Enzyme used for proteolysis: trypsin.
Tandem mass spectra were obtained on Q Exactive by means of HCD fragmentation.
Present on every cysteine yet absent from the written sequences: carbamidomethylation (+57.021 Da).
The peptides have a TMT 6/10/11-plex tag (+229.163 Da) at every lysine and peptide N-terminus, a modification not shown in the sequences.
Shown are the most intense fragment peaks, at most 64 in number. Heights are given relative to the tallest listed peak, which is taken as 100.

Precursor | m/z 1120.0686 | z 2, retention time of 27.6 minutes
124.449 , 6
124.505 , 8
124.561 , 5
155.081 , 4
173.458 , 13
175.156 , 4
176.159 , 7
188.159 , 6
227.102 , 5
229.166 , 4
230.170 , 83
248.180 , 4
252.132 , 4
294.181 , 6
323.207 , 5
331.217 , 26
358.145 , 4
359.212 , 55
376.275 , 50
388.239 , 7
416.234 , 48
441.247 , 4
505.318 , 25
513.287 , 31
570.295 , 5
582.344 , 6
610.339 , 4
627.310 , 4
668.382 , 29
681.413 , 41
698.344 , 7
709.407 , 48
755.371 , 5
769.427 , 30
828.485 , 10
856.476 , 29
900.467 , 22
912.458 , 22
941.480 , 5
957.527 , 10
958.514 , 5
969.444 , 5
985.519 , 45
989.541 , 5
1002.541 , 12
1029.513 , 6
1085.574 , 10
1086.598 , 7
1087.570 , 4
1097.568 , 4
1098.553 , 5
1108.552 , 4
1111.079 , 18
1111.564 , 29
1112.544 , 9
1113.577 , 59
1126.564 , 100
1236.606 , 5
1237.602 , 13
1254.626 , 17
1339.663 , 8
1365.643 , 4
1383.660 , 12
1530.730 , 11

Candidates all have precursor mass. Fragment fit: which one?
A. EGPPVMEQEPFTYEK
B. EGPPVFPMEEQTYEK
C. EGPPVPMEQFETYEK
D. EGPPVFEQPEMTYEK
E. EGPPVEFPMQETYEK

The answer is D.

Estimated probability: 0.99
Interpreted peaks: y(1)+ at 376.275; y(2)+ at 505.318; y(3)+ at 668.382; y(4)+ at 769.427; y(5)+ at 900.467; y(6)+ at 1029.513; y(7)+ at 1126.564; y(8)+ at 1254.626; y(9)+ at 1383.660; y(10)+ at 1530.730; y(13)++ at 912.458; b(1)+ at 359.212; b(2)+ at 416.234; b(3)+ at 513.287; b(4)+ at 610.339; b(5)+ at 709.407; b(6)+ at 856.476; b(7)+ at 985.519; b(8)+ at 1113.577; b(10)+ at 1339.663; y(7)-H2O+ at 1108.552; y(8)-H2O+ at 1236.606; y(8)-NH3+ at 1237.602; y(9)-H2O+ at 1365.643; a(1)+ at 331.217; a(2)+ at 388.239; a(4)+ at 582.344; a(5)+ at 681.413; a(6)+ at 828.485; a(7)+ at 957.527; a(8)+ at 1085.574; precursor-NH3++ at 1111.564; internal-GP at 155.081; internal-PE at 227.102; internal-GPP at 252.132; internal-PPV at 294.181; internal-PEM at 358.145; internal-PPVF at 441.247; internal-PPVFE at 570.295; tag ion at 230.170